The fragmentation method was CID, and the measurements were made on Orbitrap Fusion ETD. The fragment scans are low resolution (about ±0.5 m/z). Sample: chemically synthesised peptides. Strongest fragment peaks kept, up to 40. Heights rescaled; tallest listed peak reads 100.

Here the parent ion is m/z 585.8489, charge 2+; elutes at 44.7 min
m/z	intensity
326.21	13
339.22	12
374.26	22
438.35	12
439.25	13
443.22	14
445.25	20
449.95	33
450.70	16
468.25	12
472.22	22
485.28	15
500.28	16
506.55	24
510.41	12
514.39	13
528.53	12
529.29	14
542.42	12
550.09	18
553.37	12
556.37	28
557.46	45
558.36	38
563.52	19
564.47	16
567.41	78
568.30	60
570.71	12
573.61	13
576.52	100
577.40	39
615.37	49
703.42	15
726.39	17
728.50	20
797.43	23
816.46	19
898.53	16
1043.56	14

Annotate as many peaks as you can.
{"y3 +AQR": 374.26, "y4 +A": 445.25, "y5 +L": 558.36, "y6 +G": 615.37, "y7 +L": 728.50, "y10²⁺ +ELL": 542.42, "b4": 443.22, "b5 +L": 556.37, "b7 +GL": 726.39, "b8 +A": 797.43, "precursor-H2O²⁺": 576.52}

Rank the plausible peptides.
SELLLGLAAQR 0.99

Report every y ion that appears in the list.
y3, y4, y5, y6, y7 and y10.

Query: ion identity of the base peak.
m/z: 576.52 | Ion: precursor-H2O²⁺ | Description: the whole peptide after loss of water